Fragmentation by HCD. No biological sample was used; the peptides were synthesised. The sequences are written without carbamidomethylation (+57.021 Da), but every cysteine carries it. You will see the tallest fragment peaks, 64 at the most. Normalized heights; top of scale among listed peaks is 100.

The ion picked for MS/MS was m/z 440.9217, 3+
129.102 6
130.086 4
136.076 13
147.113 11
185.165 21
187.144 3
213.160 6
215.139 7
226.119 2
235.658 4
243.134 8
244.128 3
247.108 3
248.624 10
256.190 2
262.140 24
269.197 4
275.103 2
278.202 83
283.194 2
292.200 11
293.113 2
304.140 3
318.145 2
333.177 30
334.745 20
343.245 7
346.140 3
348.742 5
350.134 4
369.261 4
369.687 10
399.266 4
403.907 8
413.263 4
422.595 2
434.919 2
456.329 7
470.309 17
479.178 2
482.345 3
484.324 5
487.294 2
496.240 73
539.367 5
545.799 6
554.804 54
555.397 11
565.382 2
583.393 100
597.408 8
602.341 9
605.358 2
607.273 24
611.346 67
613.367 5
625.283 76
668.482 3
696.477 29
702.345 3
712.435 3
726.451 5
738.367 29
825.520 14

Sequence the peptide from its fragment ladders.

Precursor (3+) at m/z 440.9217: neutral mass 1319.743 Da.

y series from the C-terminal end, starting value H2O + H+ (19.018):
y1 147.113: +128.095 = K
y2 262.140: +115.027 = D
y3 333.177: +71.037 = A
y4 496.240: +163.063 = Y
y5 625.283: +129.043 = E
y6 738.367: +113.084 = L/I
Delta (MH+ - last y): 582.38 = a stretch of undetermined residues

The b ions, taken from the N-terminus, build up from a proton (1.007):
b2 213.160: +212.153 = a gap that could be L/I + V
b3 369.261: +156.101 = R
b4 470.309: +101.048 = T
b5 583.393: +113.084 = L/I
b6 696.477: +113.084 = L/I
b7 825.520: +129.043 = E

Reading, N- to C-terminus: {212.153}RTLLEYADK (unresolved stretches are given as masses). Any L could be I.

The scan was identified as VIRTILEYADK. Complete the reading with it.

VI weighs 212.152, for the gap of 212.153.
The peptide's calculated mass is 1319.745 Da.

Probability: 99%
Matched peaks: 129.102 -> y1-H2O | 130.086 -> y1-NH3 | 136.076 -> Y immonium | 147.113 -> y1 | 185.165 -> a2 | 187.144 -> internal-TI-CO | 213.160 -> b2 | 215.139 -> internal-TI | 235.658 -> b4++ | 243.134 -> internal-LE | 244.128 -> y2-H2O | 248.624 -> y4++ | 262.140 -> y2 | 275.103 -> internal-EY-H2O | 283.194 -> b5-H2O++ | 292.200 -> b5++ | 293.113 -> internal-EY | 304.140 -> y5-H2O++ | 333.177 -> y3 | 348.742 -> b6++ | 350.134 -> internal-YAD | 369.261 -> b3 | 369.687 -> y6++ | 413.263 -> b7++ | 434.919 -> precursor-H2O+++ | 470.309 -> b4 | 479.178 -> internal-EYAD | 484.324 -> internal-IRTI | 496.240 -> y4 | 545.799 -> y9-H2O++ | 554.804 -> y9++ | 555.397 -> a5 | 565.382 -> b5-H2O | 583.393 -> b5 | 602.341 -> y10-H2O++ | 607.273 -> y5-H2O | 611.346 -> y10++ | 625.283 -> y5 | 668.482 -> a6 | 696.477 -> b6 | 738.367 -> y6 | 825.520 -> b7